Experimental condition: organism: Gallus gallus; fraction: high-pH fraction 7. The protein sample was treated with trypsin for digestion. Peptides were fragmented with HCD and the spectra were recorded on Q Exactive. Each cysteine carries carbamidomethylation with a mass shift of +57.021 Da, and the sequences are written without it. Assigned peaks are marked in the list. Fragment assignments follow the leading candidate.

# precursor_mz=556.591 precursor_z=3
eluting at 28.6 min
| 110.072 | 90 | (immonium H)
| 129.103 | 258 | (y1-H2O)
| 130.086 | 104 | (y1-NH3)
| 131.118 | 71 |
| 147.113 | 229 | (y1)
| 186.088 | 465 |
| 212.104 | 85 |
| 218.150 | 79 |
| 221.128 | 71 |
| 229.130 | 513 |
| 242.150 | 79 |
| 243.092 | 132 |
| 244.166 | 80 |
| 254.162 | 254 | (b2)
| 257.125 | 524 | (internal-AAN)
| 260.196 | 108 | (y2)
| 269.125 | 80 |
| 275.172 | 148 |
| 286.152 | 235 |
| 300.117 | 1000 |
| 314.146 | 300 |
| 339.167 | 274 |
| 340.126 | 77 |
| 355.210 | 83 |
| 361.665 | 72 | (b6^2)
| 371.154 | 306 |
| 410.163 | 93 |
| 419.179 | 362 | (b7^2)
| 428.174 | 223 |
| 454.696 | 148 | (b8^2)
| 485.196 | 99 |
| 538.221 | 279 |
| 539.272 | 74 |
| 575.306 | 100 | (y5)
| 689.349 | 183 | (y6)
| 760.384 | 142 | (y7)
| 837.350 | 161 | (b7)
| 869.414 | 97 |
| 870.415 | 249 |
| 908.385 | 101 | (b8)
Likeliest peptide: RPHSEDDAANADEIK
How sure: 0.99
Chemical formula: C67H106N22O28
Calculated monoisotopic mass: 1666.7547 Da
Share of listed intensity explained: 35%
Bond coverage: 8 of 14
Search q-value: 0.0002
Protein: Pseudouridylate synthase 7 homolog (PUS7, A0A8V0Y5Y2)
Organism: Gallus gallus
Neutral mass: 1666.751 Da
Stretches of unproven order: R1-P2, H3-D6, A11-E13